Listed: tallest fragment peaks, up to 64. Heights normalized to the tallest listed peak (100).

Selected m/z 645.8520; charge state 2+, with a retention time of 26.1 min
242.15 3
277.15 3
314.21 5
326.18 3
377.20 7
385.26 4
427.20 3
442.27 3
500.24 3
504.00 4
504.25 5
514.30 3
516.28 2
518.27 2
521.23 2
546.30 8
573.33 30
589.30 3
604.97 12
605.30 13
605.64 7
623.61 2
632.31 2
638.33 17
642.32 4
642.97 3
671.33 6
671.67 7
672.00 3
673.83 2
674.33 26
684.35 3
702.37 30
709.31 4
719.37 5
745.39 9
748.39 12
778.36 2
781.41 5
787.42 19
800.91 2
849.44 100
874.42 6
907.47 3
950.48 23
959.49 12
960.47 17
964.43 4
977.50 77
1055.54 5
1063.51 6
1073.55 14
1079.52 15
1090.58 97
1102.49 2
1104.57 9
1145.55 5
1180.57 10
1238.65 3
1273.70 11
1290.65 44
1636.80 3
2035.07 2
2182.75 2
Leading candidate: TVIQFEPVTEK
Reliability: very high, 99%
Modifications: none
Chemical formula: C59H95N13O19
Calculated monoisotopic mass: 1289.6867 Da
Precursor mass error: +2.1 ppm
Share of listed intensity explained: 53%
Backbone bonds with an ion: 6 of 10
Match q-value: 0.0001
Measured neutral mass: 1289.689 Da
Order taken from the database: T1-V2, P7-V8, T9-K11
Annotation:
242.15 3 int(IQ)
277.15 3 ?
314.21 5 b3
326.18 3 ?
377.20 7 y3
385.26 4 ?
427.20 3 ?
442.27 3 b4
500.24 3 ?
504.00 4 ?
504.25 5 ?
514.30 3 ?
516.28 2 ?
518.27 2 int(IQFE)
521.23 2 ?
546.30 8 ?
573.33 30 y5
589.30 3 ?
604.97 12 ?
605.30 13 ?
605.64 7 ?
623.61 2 ?
632.31 2 ?
638.33 17 ?
642.32 4 ?
642.97 3 ?
671.33 6 ?
671.67 7 ?
672.00 3 ?
673.83 2 ?
674.33 26 ?
684.35 3 y6-H2O
702.37 30 y6
709.31 4 ?
719.37 5 ?
745.39 9 ?
748.39 12 ?
778.36 2 ?
781.41 5 ?
787.42 19 ?
800.91 2 ?
849.44 100 y7
874.42 6 ?
907.47 3 ?
950.48 23 ?
959.49 12 y8-H2O
960.47 17 y8-NH3
964.43 4 ?
977.50 77 y8
1055.54 5 ?
1063.51 6 ?
1073.55 14 y9-NH3
1079.52 15 ?
1090.58 97 y9
1102.49 2 ?
1104.57 9 ?
1145.55 5 ?
1180.57 10 ?
1238.65 3 ?
1273.70 11 ?
1290.65 44 ?
1636.80 3 ?
2035.07 2 ?
2182.75 2 ?

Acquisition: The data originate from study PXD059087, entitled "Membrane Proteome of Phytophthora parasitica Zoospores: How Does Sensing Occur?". The sample derives from Phytophthora nicotianae. The sample: material: zoospore flagella membrane fraction; time: zoospore stage; medium: V8 liquid medium, then 2% water agar for 7 days, zoospores released in water; extract: membrane-enriched (Mem-PER), SDS-PAGE gel band in-gel tryptic digest. The digestion used trypsin. Tandem mass spectra were obtained on timsTOF Pro.